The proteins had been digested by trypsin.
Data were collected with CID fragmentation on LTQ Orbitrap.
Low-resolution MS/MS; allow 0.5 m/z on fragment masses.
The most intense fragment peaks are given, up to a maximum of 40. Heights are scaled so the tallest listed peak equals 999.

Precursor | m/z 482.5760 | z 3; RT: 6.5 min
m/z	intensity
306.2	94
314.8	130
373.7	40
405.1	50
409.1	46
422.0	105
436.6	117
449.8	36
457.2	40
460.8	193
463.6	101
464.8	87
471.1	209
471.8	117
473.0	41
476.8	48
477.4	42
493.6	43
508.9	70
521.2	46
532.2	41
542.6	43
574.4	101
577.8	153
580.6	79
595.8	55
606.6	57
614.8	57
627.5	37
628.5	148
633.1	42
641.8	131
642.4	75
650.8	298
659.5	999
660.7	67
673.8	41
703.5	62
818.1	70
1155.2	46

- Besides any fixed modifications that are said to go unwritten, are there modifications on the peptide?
  No reportable modification.

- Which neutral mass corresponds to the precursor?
  The calculation (m/z − 1.00728) × 3 returns 1444.706 Da.

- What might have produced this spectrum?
  KYKAHDENNQAK, 0.99

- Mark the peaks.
  574.4 -> y5 | 703.5 -> y6 | 577.8 -> y10++ | 659.5 -> y11++ | 628.5 -> b5 | 314.8 -> b5++ | 436.6 -> b7++ | 614.8 -> b10++ | 641.8 -> b11-H2O++ or b11-NH3++ | 476.8 -> p-H2O+++

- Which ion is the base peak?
  Ion: y11++. m/z: 659.5. Corresponds to the last 11 residues (YKAHDENNQAK), charge 2+.